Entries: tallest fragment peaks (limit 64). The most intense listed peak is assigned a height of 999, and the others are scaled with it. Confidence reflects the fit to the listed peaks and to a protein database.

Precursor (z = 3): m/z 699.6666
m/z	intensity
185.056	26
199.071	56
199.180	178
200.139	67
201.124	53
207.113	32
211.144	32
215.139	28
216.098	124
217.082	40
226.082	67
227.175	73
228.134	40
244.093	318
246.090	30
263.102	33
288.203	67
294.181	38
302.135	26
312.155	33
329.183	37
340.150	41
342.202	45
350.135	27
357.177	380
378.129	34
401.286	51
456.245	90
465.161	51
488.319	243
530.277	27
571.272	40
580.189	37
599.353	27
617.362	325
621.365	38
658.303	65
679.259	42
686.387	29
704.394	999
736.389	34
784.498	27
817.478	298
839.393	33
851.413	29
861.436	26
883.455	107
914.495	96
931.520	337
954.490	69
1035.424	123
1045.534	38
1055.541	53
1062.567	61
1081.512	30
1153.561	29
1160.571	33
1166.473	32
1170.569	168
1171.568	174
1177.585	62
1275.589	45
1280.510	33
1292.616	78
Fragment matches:
mz,ion
288.203,y2+ +LR
401.286,y3+ +L
488.319,y4+ +S
617.362,y5+ +E
704.394,y6+ +S
817.478,y7+ +L
931.520,y8+ +N
1062.567,y9+ +M
1177.585,y10+ +D
1292.616,y11+ +D
244.093,b2+ +NE
357.177,b3+ +I
456.245,b4+ +V
571.272,b5+ +D
658.303,b6+ +S
1035.424,b9+ +FDD
1166.473,b10+ +M
1280.510,b11+ +N
599.353,y5-H2O+
686.387,y6-H2O+
914.495,y8-NH3+
1045.534,y9-NH3+
1160.571,y10-NH3+
1275.589,y11-NH3+
226.082,b2-H2O+
340.150,b3-NH3+
216.098,a2+
329.183,a3+
199.071,int. SE-H2O
199.180,int. LL-CO
200.139,int. NL-CO
201.124,int. LS
217.082,int. SE
227.175,int. LL
228.134,int. NL
246.090,int. MN
263.102,int. FD
302.135,int. VDS
342.202,int. EIV
350.135,int. DSF
378.129,int. FDD
465.161,int. DSFD
Suggested sequence: NEIVDSFDDMNLSESLLR
Chance of being right: 99%
Mods: none; Elemental formula: C88H141N23O34S; Monoisotopic mass: 2095.9732 Da; Intensity explained: 81%; Protein match: Eukaryotic initiation factor 4A-I (EIF4A1, P60842)

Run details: The biological material was derived from Homo sapiens. Sample details: run type: fraction series; material: cell lysate tryptic digest; method: 2D SCX-RP UHPLC-MS/MS, long gradients; fraction: SCX 10 mM salt step. Acquired with HCD fragmentation.